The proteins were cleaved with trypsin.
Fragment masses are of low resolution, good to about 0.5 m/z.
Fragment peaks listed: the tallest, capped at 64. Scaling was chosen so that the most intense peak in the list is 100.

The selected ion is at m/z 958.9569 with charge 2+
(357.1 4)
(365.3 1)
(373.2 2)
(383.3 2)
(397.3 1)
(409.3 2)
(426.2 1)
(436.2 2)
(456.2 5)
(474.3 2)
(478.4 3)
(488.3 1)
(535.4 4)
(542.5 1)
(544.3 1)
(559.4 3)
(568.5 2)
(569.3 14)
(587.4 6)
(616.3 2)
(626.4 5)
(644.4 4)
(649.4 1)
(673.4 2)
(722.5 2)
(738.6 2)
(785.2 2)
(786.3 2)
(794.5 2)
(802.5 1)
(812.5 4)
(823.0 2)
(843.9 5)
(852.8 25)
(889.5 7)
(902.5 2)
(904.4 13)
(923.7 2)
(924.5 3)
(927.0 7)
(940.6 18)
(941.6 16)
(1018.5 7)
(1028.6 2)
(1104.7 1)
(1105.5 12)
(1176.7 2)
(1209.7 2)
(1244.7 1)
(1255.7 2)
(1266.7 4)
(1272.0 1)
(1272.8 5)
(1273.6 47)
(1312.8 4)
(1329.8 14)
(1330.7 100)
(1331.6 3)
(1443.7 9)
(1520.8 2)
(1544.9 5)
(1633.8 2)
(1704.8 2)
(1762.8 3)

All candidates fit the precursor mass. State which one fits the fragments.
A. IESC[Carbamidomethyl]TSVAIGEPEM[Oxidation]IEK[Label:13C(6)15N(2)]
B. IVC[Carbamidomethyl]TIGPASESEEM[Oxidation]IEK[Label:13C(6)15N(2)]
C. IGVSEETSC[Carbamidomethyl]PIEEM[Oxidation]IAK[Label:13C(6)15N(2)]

Best fit: B
Matched b and y ions per candidate: 12 for A, 26 for B and 3 for C.

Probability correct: 99%
Ions assigned: 397.3 y3, 544.3 y4, 673.4 y5, 889.5 y7, 1018.5 y8, 1105.5 y9, 1273.6 y11, 1330.7 y12, 1443.7 y13, 722.5 y13(2+), 1544.9 y14, 852.8 y15(2+), 902.5 y16(2+), 373.2 b3, 474.3 b4, 587.4 b5, 644.4 b6, 812.5 b8, 1028.6 b10, 1244.7 b12, 1520.8 b14, 1633.8 b15, 1762.8 b16, 1312.8 y12-H2O, 456.2 b4-H2O, 569.3 b5-H2O, 626.4 b6-H2O, 794.5 b8-H2O, 559.4 a5, 1331.6 y12 M+1